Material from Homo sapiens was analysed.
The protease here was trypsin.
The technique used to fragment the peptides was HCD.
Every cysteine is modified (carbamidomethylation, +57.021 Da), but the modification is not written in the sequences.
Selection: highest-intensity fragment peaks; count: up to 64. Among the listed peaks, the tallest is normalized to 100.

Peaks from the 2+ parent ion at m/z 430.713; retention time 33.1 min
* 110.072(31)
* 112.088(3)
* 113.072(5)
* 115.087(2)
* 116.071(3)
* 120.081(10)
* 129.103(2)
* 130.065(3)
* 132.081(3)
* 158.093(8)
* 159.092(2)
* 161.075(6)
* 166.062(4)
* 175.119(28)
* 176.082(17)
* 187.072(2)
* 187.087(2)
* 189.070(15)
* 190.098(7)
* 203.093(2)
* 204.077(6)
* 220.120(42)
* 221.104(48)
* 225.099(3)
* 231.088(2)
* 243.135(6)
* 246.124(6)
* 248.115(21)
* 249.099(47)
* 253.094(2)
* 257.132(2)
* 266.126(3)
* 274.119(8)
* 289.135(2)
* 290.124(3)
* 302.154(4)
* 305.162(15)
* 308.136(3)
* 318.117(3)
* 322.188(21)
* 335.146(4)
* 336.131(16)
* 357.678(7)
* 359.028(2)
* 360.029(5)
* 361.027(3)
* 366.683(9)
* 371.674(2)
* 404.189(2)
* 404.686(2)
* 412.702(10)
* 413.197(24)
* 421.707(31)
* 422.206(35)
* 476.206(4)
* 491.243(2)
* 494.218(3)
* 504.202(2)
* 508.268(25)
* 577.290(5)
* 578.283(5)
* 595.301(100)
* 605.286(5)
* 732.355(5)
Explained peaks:
175.119 y1
322.188 y2
508.268 y3
595.301 y4
732.355 y5
366.683 y5(2+)
266.126 b2
158.093 y1-17
305.162 y2-17
491.243 y3-17
577.290 y4-18
357.678 y5-18(2+)
248.115 b2-18
249.099 b2-17
335.146 b3-18
336.131 b3-17
421.707 p-18(2+)
225.099 int HS
246.124 int SW-28
274.119 int SW
110.072 Imm-H
112.088 Imm-R-17
120.081 Imm-F
159.092 Imm-W
Match: QHSWFR (99%)
Mods: none; Calculated monoisotopic mass: 859.4089 Da; Explained intensity: 58%; Backbone bonds with an ion: 5 of 5; Protein match: Serine/threonine-protein kinase STK11 (STK11, Q15831); Position in protein: 305-310; Taxon: Homo sapiens; Order not shown by the fragments: none